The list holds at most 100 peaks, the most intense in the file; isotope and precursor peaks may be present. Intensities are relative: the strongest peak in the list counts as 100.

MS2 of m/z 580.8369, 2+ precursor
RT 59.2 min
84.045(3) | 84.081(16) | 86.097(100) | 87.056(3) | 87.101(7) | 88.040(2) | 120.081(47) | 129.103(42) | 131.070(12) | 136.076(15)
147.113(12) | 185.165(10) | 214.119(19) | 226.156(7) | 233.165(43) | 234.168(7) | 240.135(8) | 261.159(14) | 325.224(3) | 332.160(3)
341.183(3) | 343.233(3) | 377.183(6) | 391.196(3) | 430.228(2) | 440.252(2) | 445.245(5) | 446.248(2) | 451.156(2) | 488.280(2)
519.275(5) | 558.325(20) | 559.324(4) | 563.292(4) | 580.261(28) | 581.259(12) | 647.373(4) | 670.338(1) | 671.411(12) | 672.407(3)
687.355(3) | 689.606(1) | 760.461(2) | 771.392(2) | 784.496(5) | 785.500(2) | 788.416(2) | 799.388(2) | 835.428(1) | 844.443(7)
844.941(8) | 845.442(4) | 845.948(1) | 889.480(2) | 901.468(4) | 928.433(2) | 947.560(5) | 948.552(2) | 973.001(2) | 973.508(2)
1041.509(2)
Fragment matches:
147.11,y1 +K
261.16,y2 +N
558.33,y5 +PSL
671.41,y6 +L
784.50,y7 +I
947.56,y8 +Y
214.12,b2 +VN
377.18,b3 +Y
129.10,y1-H2O
391.20,NYI internal
84.08,Imm-K-NH3
86.10,Imm-L/I
87.06,Imm-N
136.08,Imm-Y
87.10,Imm-L/I isotope
559.32,y5 isotope
785.50,y7 isotope
Proposed peptides: {"VNYILPSLNK": "very high, 99%"}
Mods: none | Chemical formula: C54H89N13O15 | Precursor mass error: -0.7 ppm | Share of listed intensity explained: 51% | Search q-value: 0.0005 | Species: Plasmodium falciparum | Neutral mass: 1159.659 Da | Order not fixed by the main ion series: V1-N2, P6-L8

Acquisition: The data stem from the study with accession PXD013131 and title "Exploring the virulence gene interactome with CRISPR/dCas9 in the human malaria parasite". The sample was prepared from Plasmodium falciparum 3D7. The peptides come from proteins digested with trypsin. MS instrument: Q Exactive HF-X | fragmentation: HCD.